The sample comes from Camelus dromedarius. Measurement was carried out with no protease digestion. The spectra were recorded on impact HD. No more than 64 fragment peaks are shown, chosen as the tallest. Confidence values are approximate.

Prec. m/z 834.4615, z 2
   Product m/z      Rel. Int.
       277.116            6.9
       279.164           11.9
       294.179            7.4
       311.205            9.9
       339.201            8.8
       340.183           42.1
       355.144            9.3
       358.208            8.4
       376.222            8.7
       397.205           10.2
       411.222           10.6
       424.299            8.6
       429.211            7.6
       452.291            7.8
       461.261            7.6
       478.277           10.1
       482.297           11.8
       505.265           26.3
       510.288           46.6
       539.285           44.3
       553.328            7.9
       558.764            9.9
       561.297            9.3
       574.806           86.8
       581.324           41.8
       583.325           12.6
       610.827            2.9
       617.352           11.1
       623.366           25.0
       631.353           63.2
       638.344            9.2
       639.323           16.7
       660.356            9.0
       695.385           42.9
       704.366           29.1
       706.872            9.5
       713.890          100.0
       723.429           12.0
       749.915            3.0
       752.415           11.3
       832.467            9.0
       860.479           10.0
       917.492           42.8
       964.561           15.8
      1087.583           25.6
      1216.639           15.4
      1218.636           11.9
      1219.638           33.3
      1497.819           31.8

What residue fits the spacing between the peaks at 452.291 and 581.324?
The gap comes to 129.033. The residue that fits is glutamate (E), residue mass 129.043.

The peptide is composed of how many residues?
Number of residues: 16.

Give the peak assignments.
478.277 y4; 704.366 y6 +PE; 860.479 y7 +R; 917.492 y8 +G; 1087.583 y10 +GI; 1216.639 y11 +E; 713.890 y13++ +PL; 1497.819 y14 +A; 339.201 b4; 452.291 b5 +L; 581.324 b6 +E; 638.344 b7 +G; 964.561 b10 +IGR; 695.385 b14++; 539.285 internal PEQAL

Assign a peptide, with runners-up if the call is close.
GLAPLEGIGRPEQALF
Reliability: almost certain

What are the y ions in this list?
y4, y6, y7, y8, y10, y11, y13 and y14.

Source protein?
Agouti-related protein (Cadr_000011259, A0A5N4DUM5), residues 94 to 109.

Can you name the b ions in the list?
b4, b5, b6, b7, b10 and b14.